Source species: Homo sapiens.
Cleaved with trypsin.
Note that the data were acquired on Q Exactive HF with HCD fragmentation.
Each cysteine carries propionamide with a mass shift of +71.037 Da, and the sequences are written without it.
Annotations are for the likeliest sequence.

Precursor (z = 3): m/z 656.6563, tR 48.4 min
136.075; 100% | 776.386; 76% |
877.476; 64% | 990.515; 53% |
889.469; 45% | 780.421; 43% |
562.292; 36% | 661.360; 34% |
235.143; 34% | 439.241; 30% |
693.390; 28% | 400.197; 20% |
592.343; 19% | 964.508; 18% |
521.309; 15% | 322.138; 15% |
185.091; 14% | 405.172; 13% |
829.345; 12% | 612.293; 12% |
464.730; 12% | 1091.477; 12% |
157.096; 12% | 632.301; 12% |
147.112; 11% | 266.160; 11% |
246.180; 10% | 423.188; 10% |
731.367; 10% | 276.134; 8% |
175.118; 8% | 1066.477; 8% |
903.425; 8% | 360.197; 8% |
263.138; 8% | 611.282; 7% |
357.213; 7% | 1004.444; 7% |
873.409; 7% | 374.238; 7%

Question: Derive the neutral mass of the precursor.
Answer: 1966.947 Da, found by subtracting 1.00728 from the m/z and multiplying the difference by 3.

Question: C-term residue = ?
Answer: Lysine (K)

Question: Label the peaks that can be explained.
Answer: 147.112 y1 +K, 246.180 y2 +V, 374.238 y3 +Q, 521.309 y4 +F, 592.343 y5 +A, 693.390 y6 +T, 780.421 y7 +S, 877.476 y8 +P, 439.241 y8 2+, 964.508 y9 +S, 263.138 b2 +YV, 400.197 b3 +H, 873.409 b7, 1004.444 b8 +M, 1091.477 b9 +S, 357.213 y3-NH3, 235.143 a2, 157.096 internal SP-CO, 185.091 internal SP, 266.160 internal HK, 276.134 internal FQ, 632.301 internal PSTAFQ, 136.075 immonium Y

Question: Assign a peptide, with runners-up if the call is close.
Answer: YVHKDETMSPSTAFQVK [high, 99%]

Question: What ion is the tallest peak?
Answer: You are looking at immonium Y at m/z 136.075, which corresponds to the immonium ion of tyrosine.

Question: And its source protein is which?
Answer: Contactin-1 (CNTN1, Q12860), residues 767 to 783.